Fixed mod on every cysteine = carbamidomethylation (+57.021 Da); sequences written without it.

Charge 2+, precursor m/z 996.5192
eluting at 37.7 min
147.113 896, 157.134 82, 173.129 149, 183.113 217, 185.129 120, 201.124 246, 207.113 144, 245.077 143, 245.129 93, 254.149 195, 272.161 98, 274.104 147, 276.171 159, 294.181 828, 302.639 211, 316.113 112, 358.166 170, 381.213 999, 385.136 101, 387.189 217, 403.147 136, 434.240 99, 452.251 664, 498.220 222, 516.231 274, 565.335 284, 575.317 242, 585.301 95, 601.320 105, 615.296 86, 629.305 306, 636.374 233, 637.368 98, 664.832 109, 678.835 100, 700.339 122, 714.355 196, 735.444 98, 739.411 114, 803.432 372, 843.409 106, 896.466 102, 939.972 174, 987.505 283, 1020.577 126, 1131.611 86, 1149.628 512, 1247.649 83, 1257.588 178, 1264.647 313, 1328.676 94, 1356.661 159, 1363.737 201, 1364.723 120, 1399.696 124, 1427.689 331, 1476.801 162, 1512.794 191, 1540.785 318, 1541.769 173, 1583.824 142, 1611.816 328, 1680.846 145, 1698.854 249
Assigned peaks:
ion	m/z
y1	147.113
y2	294.181
y3	381.213
y4	452.251
y5	565.335
y6	636.374
y7	735.444
y9	1020.577
y10	1149.628
y10 2+	575.317
y11	1264.647
y12	1363.737
y13	1476.801
y14 2+	803.432
y16 2+	896.466
y17 2+	939.972
b2	201.124
b3	272.161
b4	387.189
b5	516.231
b6	629.305
b8	843.409
b11	1257.588
b12	1356.661
b12 2+	678.835
b13	1427.689
b13 2+	714.355
b14	1540.785
b15	1611.816
b16	1698.854
y2-H2O	276.171
y4-H2O	434.240
y10-H2O	1131.611
y11-NH3	1247.649
b2-H2O	183.113
b3-H2O	254.149
b5-H2O	498.220
b16-H2O	1680.846
a2	173.129
a6	601.320
a12	1328.676
a14	1512.794
a15	1583.824
precursor-H2O 2+	987.505
int. AL-CO	157.134
int. AL	185.129
int. DE	245.077
int. SAD	274.104
int. ADE	316.113
int. SADE	403.147
Sequence: LSADELVDEREVALASFK
Confidence: very strong
Could also be: none
Mods: none
Chemical formula: C87H142N22O31
Monoisotopic mass: 1991.0211 Da
Share of listed intensity explained: 87%
Backbone bonds with an ion: 16 of 17

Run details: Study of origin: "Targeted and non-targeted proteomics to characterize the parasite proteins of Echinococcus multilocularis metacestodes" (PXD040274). The analysed material came from Echinococcus multilocularis. Sample details: material: metacestode vesicle tissue; method: nanoLC C18, Q Exactive, data-dependent label-free. Proteolysis was carried out with trypsin. Fragmentation = HCD.